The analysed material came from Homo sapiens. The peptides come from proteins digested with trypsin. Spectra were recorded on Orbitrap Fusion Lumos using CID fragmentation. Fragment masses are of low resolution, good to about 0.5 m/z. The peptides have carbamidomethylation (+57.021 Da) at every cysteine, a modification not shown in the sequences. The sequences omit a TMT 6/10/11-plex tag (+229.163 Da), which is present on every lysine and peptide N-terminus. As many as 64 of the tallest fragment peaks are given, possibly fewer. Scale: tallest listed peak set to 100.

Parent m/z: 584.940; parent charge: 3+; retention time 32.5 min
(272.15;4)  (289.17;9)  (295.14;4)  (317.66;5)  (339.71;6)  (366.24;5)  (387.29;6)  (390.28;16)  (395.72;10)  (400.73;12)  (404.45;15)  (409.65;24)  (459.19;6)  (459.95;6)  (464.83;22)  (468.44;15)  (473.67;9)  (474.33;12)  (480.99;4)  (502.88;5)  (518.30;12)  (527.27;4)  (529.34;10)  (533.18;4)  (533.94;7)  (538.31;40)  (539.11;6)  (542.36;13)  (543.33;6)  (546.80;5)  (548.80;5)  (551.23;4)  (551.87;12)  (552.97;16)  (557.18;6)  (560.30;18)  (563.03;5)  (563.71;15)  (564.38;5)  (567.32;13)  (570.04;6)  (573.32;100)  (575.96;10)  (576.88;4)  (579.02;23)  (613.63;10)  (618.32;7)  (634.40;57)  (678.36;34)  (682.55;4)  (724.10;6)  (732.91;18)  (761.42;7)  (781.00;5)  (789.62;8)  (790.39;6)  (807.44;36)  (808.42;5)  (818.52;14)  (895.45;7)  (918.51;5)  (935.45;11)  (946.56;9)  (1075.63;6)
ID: IMCPSQECQTNR
Chance of being right: 99%
Lower-ranked matches: none
Modified residues: only the fixed ones
Chemical formula: C66[13C]4H118N21[15N]O24S3
Calculated monoisotopic mass: 1751.7956 Da
Share of listed intensity explained: 52%
Cleavages seen: 8 of 11
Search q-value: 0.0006
Precursor neutral mass: 1751.798 Da
Fragment ions: 272.15 y2-NH3+, 289.17 y2+, 339.71 y5++, 390.28 y3+, 404.45 y6++, 464.83 b6-H2O++, 468.44 y7++, 473.67 b6++, 474.33 b2+, 518.30 y4+, 529.34 b7-H2O++, 538.31 b7++, 560.30 y9++, 579.02 prec-H2O+++, 618.32 b8++, 634.40 b3+, 678.36 y5+, 682.55 b9++, 732.91 b10++, 781.00 b11-H2O++, 807.44 y6+, 808.42 y6+ M+1, 818.52 b5+, 935.45 y7+, 946.56 b6+, 1075.63 b7+